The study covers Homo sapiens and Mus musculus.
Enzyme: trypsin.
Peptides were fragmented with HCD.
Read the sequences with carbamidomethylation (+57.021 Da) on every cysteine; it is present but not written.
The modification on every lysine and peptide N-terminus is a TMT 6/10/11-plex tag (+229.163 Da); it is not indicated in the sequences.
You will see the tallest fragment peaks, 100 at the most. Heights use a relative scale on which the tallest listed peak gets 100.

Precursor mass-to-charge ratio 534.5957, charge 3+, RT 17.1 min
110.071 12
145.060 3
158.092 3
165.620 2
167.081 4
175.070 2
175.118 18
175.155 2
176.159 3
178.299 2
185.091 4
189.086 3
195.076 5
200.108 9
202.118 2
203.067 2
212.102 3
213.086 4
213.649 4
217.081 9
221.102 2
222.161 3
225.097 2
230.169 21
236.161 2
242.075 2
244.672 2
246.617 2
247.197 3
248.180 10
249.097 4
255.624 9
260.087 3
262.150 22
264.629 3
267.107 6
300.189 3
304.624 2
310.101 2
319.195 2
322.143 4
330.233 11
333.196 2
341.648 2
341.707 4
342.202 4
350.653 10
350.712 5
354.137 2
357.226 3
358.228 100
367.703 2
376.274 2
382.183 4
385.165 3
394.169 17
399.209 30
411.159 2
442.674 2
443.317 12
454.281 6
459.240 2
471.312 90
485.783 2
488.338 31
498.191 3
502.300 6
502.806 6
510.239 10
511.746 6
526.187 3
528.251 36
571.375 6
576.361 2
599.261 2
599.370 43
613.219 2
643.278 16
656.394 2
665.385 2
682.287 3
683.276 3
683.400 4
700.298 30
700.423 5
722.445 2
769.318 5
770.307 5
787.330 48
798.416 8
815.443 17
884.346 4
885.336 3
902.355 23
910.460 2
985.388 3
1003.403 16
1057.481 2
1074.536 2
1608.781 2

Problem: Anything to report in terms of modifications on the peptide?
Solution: No.

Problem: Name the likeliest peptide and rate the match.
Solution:
- QLQTDSGDEHSR: 0.99

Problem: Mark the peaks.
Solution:
Imm-H 110.071
internal SG 145.060
y1-NH3 158.092
internal DS-CO 175.070
y1 175.118
internal TD-CO 189.086
y3^2 200.108
internal DS 203.067
internal TD 217.081
internal HS 225.097
cleaved tag 230.169
internal DSG-H2O 242.075
internal EH-H2O 249.097
y4-H2O^2 255.624
internal DSG 260.087
y2 262.150
y4^2 264.629
internal EH 267.107
y5^2 322.143
a1 330.233
y6-H2O^2 341.648
y6^2 350.653
internal EHS 354.137
b1 358.228
y3-NH3 382.183
y7-H2O^2 385.165
y7^2 394.169
y3 399.209
y8-H2O^2 442.674
a2 443.317
b2-NH3 454.281
b2 471.312
y4-H2O 510.239
y4 528.251
a3 571.375
b3 599.370
y5 643.278
y6-H2O 682.287
y6-NH3 683.276
y6 700.298
b4 700.423
y7-H2O 769.318
y7-NH3 770.307
y7 787.330
b5-NH3 798.416
b5 815.443
y8-H2O 884.346
y8-NH3 885.336
y8 902.355
y9-H2O 985.388
y9 1003.403

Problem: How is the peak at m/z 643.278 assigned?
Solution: The peak at m/z 643.278 belongs to y5, i.e. the last 5 residues (DEHSR), charge 1+.